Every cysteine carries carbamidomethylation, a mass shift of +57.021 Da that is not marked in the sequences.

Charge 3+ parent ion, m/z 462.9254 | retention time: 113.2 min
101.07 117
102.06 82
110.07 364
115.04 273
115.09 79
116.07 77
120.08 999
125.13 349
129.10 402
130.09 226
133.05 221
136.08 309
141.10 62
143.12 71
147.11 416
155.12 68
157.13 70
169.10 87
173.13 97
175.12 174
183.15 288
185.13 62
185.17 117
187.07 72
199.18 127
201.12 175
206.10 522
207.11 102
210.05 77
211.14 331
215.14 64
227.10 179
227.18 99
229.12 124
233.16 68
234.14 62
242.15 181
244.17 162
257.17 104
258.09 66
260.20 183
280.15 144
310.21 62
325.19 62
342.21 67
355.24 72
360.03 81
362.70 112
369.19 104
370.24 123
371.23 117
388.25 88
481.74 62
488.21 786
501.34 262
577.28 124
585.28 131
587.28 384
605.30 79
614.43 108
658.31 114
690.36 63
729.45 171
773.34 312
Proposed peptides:
1. SREDVADLLQLK, 0.99
PTMs: none | Elemental formula: C59H103N17O21 | Calculated mass: 1385.7514 Da | Error: +2.1 ppm | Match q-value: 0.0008 | Order not shown by the fragments: S1-D4
Fragment assignments: {"y1": 147.11, "y2": 260.20, "y3": 388.25, "y4": 501.34, "y5": 614.43, "y6": 729.45, "b4": 488.21, "b5": 587.28, "b6": 658.31, "b7": 773.34, "y1-H2O": 129.10, "y1-NH3": 130.09, "y3-H2O": 370.24, "y3-NH3": 371.23, "internal-LLQ": 355.24, "immonium Q": 101.07, "immonium E": 102.06}

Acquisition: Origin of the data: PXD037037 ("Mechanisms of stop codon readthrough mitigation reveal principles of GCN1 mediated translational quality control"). The study covers Caenorhabditis elegans and Homo sapiens. Proteolysis: trypsin. The fragmentation method was HCD, and the measurements were made on Q Exactive HF.